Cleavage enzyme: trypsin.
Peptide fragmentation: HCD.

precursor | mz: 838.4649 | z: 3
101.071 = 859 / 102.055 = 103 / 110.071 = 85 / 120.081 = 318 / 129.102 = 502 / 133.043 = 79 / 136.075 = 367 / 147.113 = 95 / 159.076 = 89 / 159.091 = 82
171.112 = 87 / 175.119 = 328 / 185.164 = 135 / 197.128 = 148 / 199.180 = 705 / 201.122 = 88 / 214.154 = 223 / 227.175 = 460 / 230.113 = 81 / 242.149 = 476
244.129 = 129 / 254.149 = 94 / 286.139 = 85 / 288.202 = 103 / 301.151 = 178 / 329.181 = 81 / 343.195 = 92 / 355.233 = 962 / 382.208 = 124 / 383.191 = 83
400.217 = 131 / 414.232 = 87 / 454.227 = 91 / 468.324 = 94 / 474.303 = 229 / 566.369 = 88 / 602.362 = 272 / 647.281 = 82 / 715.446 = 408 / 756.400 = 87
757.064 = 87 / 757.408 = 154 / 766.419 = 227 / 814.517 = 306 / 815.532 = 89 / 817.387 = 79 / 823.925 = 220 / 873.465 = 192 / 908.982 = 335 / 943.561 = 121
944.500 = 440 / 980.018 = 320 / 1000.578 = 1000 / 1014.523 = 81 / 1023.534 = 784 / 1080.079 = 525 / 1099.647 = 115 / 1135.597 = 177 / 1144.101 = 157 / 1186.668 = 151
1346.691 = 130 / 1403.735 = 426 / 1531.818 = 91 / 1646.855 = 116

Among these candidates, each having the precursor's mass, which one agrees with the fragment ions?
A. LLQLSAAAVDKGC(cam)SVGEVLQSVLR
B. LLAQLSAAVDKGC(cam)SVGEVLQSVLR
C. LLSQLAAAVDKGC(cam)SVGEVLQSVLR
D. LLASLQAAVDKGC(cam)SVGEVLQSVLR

(A)

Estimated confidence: confident
Peak identities:
101.071  imm. Q
102.055  imm. E
133.043  imm. C(cam)
159.076  internal-SA
171.112  internal-AV
175.119  y1
199.180  a2
201.122  internal-LS
214.154  internal-LQ-CO
227.175  b2
230.113  internal-SAA
242.149  internal-LQ
244.129  internal-DK
286.139  internal-AVD
288.202  y2
301.151  internal-DKG
329.181  internal-QLS
343.195  internal-VDK
355.233  b3
400.217  internal-QLSA
414.232  internal-AVDK
468.324  b4
474.303  y4
602.362  y5
715.446  y6
757.408  b15++
766.419  y14++
814.517  y7
823.925  y15++
873.465  y16++
908.982  y17++
943.561  y8
944.500  y18++
980.018  y19++
1000.578  y9
1014.523  y20-H2O++
1023.534  y20++
1080.079  y21++
1099.647  y10
1135.597  y22-NH3++
1144.101  y22++
1186.668  y11
1346.691  y12
1403.735  y13
1531.818  y14
1646.855  y15